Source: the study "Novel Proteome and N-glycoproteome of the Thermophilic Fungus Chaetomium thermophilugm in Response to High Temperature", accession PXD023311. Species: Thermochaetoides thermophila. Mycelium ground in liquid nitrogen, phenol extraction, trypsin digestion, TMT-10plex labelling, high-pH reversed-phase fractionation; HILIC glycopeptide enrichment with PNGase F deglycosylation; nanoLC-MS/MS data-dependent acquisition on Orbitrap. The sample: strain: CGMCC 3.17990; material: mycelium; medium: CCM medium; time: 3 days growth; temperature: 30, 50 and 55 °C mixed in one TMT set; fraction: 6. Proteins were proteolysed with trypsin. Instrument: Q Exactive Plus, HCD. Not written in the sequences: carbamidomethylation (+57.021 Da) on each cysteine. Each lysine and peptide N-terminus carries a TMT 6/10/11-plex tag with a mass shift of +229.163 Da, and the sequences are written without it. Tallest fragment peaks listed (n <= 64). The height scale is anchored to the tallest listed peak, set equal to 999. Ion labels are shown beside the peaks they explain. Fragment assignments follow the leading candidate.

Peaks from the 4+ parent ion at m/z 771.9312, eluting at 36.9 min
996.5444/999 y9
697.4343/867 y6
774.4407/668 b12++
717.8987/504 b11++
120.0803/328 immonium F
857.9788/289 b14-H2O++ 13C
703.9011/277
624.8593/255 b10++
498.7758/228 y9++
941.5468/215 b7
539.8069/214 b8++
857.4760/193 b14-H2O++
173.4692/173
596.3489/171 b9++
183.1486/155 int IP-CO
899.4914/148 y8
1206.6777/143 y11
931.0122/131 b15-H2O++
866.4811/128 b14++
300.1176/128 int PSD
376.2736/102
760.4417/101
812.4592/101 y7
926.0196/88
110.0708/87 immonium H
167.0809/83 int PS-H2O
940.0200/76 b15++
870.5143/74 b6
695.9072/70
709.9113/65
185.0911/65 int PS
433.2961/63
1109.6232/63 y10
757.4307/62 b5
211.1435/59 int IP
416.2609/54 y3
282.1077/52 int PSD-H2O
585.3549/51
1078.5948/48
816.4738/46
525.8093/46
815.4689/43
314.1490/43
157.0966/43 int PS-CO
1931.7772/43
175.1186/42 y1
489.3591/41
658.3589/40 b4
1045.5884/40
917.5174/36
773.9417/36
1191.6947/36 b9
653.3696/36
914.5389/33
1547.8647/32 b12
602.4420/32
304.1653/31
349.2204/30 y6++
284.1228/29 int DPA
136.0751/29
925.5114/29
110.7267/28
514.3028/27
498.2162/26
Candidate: DLAEVLAHIGWIPSFPLPSDPALIQR
Conf.: 0.99
Molecular formula: C142[13C]4H227N34[15N]O38; Calculated mass: 3083.7011 Da; Share of listed intensity explained: 80%; Backbone bonds with an ion: 18 of 25; Protein: AB hydrolase-1 domain-containing protein (CTHT_0018080, G0S2Q4); Protein positions: 118-143; Species: Chaetomium thermophilum; Precursor neutral mass: 3083.696 Da; Order not shown by the fragments: D1-E4, P13-S14, P21-L23, I24-Q25